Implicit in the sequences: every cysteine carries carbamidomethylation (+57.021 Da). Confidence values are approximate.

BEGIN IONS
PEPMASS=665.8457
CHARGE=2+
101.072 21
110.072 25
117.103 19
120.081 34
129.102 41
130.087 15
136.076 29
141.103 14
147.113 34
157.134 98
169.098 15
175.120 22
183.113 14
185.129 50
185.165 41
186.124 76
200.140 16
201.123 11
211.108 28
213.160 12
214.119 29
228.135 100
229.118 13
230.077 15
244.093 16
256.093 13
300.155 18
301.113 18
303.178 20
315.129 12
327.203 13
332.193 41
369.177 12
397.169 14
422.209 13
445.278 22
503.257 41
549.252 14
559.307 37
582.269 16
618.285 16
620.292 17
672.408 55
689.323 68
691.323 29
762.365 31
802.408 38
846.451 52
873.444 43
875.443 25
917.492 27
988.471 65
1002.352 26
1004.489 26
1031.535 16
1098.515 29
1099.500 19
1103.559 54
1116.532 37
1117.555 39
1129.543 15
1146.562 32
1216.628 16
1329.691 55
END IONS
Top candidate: VQVELAAATDAS(+27.99)K - low; or VQVELAAAT(+27.99)DASK - very low
The peaks do not settle the modification site.
Source protein: Endoplasmic reticulum transmembrane protein (SMACR_05764, A0A8S8ZNT9) | Organism: Sordaria macrospora | Precursor neutral mass: 1329.677 Da
Peak annotations, taking the likeliest candidate:
147.11 → y1
549.25 → y5
620.29 → y6
691.32 → y7
762.37 → y8
875.44 → y9
1004.49 → y10
1103.56 → y11
228.14 → b2
327.20 → b3
129.10 → y1-H2O
130.09 → y1-NH3
211.11 → b2-NH3
200.14 → a2
214.12 → int AAA
101.07 → imm(Q)

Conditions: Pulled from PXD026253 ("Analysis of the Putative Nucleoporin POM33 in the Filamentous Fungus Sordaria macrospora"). The sample is from Sordaria macrospora. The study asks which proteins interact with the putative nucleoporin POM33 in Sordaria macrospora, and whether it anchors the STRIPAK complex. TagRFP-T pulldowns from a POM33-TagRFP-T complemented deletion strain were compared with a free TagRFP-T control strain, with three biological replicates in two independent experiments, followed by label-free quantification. Proteins were cut into peptides with trypsin. Instrument = Q Exactive HF. Fragment peaks have been charge-reduced to 1+ wherever their charge could be determined.